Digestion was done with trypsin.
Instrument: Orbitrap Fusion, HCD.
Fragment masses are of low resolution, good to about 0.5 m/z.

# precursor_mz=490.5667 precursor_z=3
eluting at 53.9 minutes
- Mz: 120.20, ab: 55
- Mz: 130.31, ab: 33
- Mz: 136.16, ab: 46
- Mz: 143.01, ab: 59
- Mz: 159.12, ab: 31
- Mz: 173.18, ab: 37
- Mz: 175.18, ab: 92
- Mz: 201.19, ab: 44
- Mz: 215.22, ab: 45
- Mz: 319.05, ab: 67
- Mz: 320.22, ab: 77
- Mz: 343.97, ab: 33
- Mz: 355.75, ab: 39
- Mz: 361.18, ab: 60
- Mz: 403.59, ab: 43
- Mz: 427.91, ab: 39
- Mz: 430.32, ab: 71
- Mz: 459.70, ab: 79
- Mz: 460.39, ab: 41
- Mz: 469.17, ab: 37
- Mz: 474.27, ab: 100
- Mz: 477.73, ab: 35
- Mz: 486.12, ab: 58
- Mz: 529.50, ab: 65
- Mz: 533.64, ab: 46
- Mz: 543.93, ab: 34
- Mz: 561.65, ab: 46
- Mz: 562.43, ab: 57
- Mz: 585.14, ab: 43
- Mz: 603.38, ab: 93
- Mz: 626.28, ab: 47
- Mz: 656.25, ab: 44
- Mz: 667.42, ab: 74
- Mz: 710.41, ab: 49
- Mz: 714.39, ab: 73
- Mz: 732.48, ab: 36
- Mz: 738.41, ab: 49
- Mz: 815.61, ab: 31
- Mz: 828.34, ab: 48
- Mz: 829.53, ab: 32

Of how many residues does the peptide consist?
11 residues in total.

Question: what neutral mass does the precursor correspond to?
1468.678 Da, which is the difference m/z − 1.00728 multiplied by 3.

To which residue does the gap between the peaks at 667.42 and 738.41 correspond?
It works out to 70.99, which fits alanine (A) (residue mass 71.04).

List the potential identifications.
{"SMREYAEEIWR": "99%"}

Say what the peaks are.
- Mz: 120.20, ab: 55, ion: unassigned
- Mz: 130.31, ab: 33, ion: unassigned
- Mz: 136.16, ab: 46, ion: imm. Y
- Mz: 143.01, ab: 59, ion: unassigned
- Mz: 159.12, ab: 31, ion: imm. W
- Mz: 173.18, ab: 37, ion: unassigned
- Mz: 175.18, ab: 92, ion: y(1)
- Mz: 201.19, ab: 44, ion: unassigned
- Mz: 215.22, ab: 45, ion: unassigned
- Mz: 319.05, ab: 67, ion: unassigned
- Mz: 320.22, ab: 77, ion: unassigned
- Mz: 343.97, ab: 33, ion: unassigned
- Mz: 355.75, ab: 39, ion: unassigned
- Mz: 361.18, ab: 60, ion: y(2)
- Mz: 403.59, ab: 43, ion: unassigned
- Mz: 427.91, ab: 39, ion: unassigned
- Mz: 430.32, ab: 71, ion: unassigned
- Mz: 459.70, ab: 79, ion: unassigned
- Mz: 460.39, ab: 41, ion: unassigned
- Mz: 469.17, ab: 37, ion: unassigned
- Mz: 474.27, ab: 100, ion: y(3)
- Mz: 477.73, ab: 35, ion: unassigned
- Mz: 486.12, ab: 58, ion: unassigned
- Mz: 529.50, ab: 65, ion: unassigned
- Mz: 533.64, ab: 46, ion: unassigned
- Mz: 543.93, ab: 34, ion: unassigned
- Mz: 561.65, ab: 46, ion: unassigned
- Mz: 562.43, ab: 57, ion: unassigned
- Mz: 585.14, ab: 43, ion: unassigned
- Mz: 603.38, ab: 93, ion: y(4)
- Mz: 626.28, ab: 47, ion: y(9)^2
- Mz: 656.25, ab: 44, ion: unassigned
- Mz: 667.42, ab: 74, ion: b(5)
- Mz: 710.41, ab: 49, ion: unassigned
- Mz: 714.39, ab: 73, ion: unassigned
- Mz: 732.48, ab: 36, ion: y(5)
- Mz: 738.41, ab: 49, ion: b(6)
- Mz: 815.61, ab: 31, ion: unassigned
- Mz: 828.34, ab: 48, ion: unassigned
- Mz: 829.53, ab: 32, ion: unassigned

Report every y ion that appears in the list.
y1, y2, y3, y4, y5 and y9.

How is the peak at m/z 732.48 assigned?
The ion y(5) gives the peak at m/z 732.48; it corresponds to the last 5 residues (EEIWR), charge 1+.

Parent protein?
Alpha-1,4 glucan phosphorylase (KEC54_11605, A0AAX3WPY8), residues 830 to 840 (other genes whose proteins hold it: 2).